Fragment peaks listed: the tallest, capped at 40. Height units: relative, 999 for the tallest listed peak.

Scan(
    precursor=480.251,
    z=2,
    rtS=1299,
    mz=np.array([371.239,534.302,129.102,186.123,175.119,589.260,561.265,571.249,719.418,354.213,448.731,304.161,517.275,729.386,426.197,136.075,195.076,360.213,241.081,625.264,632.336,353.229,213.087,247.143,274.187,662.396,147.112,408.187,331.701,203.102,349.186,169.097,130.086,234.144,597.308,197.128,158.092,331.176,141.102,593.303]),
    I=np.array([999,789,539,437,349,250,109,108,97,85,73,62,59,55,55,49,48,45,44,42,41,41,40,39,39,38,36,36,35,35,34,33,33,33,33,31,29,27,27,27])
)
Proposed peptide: (pyro)-QEGKYPVR
Certainty: 0.99
PTMs: cyclisation to pyroglutamate on the N-terminus
Molecular formula: C43H66N12O13
Calculated mass: 958.4872 Da
Share of listed intensity explained: 76%
Protein match: Sterol 26-hydroxylase, mitochondrial (CYP27A1, Q02318)
Order not shown by the fragments: Q1-E2
Fragment annotation: imm. Y at 136.08 | y1-NH3 at 158.09 | y1 at 175.12 | int(GK) at 186.12 | int(PV) at 197.13 | a2 at 213.09 | b2 at 241.08 | y2 at 274.19 | y5++ at 331.70 | int(GKY) at 349.19 | y3-H2O at 353.23 | y3-NH3 at 354.21 | y6++ at 360.21 | y3 at 371.24 | b4-H2O at 408.19 | b4 at 426.20 | y4-NH3 at 517.28 | y4 at 534.30 | a5 at 561.27 | b5-H2O at 571.25 | b5 at 589.26 | y5 at 662.40 | y6 at 719.42

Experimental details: Sampled organism(s): Homo sapiens. Sample details: clinical group: histologically normal; time: fetal; material: gut; extract: basic reversed-phase peptide fractionation; method: basic reversed-phase fractionation, LTQ Orbitrap Elite; fraction: 07. Peptides were produced with trypsin as the protease. Which fragmentation method? HCD.